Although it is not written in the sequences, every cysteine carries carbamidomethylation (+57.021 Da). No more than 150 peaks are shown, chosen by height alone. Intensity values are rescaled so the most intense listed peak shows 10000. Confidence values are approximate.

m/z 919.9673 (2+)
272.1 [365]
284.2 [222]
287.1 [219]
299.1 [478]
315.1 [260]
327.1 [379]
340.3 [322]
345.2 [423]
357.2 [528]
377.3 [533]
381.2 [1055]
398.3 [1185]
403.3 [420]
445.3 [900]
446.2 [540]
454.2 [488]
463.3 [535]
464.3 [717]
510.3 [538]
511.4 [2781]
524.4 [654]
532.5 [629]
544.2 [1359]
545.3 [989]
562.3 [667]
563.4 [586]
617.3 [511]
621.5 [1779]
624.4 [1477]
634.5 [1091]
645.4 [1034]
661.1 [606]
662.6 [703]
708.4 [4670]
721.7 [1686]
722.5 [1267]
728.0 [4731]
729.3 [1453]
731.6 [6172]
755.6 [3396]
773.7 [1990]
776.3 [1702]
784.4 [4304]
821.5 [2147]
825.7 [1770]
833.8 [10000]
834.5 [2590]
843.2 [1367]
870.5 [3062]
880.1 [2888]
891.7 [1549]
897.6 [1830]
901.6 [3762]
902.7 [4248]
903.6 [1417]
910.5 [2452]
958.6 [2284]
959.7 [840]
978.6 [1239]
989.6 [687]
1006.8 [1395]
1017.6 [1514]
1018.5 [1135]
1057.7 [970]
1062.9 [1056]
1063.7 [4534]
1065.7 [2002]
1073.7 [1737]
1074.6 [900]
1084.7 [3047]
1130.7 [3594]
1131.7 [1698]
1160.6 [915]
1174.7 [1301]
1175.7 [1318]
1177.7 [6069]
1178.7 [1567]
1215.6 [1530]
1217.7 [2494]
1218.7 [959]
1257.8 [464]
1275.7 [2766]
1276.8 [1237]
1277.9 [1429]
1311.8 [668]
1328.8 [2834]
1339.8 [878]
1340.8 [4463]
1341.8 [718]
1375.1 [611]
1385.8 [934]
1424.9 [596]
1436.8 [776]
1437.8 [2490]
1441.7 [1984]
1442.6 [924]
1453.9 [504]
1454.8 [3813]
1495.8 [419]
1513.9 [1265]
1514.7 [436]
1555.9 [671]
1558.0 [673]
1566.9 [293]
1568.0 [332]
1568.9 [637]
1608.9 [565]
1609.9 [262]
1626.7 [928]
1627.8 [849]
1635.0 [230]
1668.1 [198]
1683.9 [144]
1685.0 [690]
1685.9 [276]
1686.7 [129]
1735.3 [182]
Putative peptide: GDVINYNGK[+8.0142]DMILNEK[+8.0142] 99%
Modified residues: a heavy SILAC label on K9 and a heavy SILAC label on K16 | Elemental formula: C66[13C]12H127N17[15N]4O27S | Mass error: -0.8 ppm | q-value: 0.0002 | Precursor neutral mass: 1837.920 Da | Order taken from the database: D2-V3
Ion assignments: y2 284.2; y3 398.3; y4 511.4; y5 624.4; y6 755.6; y7 870.5; y8 1006.8; y9 1063.7; y9^2 532.5; y10 1177.7; y11 1340.8; y12 1454.8; y12^2 728.0; y13 1568.0; y13^2 784.4; y15^2 891.7; b3 272.1; b10 1084.7; b11 1215.6; b12 1328.8; b13^2 721.7; b14 1555.9; b15 1685.0; b15^2 843.2; y3-17 381.2; y8-17 989.6; y12-18 1436.8; y12-17 1437.8; b6-17 645.4; b12-17 1311.8; b13-17 1424.9; a4 357.2; a6 634.5; y10 M+1 1178.7; y11 M+1 1341.8; b15 M+1 1685.9

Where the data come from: The sample was prepared from Staphylococcus aureus subsp. aureus str. Newman. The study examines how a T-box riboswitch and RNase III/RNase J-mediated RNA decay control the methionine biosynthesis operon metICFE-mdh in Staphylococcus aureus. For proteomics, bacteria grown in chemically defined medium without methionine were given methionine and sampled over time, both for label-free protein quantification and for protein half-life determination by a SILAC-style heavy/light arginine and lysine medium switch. Conditions of this sample: strain: Newman; material: cells; medium: chemically defined medium without methionine; treatment: methionine addition after methionine deprivation; dose: 10 mM methionine. Proteins were digested with trypsin. The fragment scans are low resolution (about ±0.5 m/z).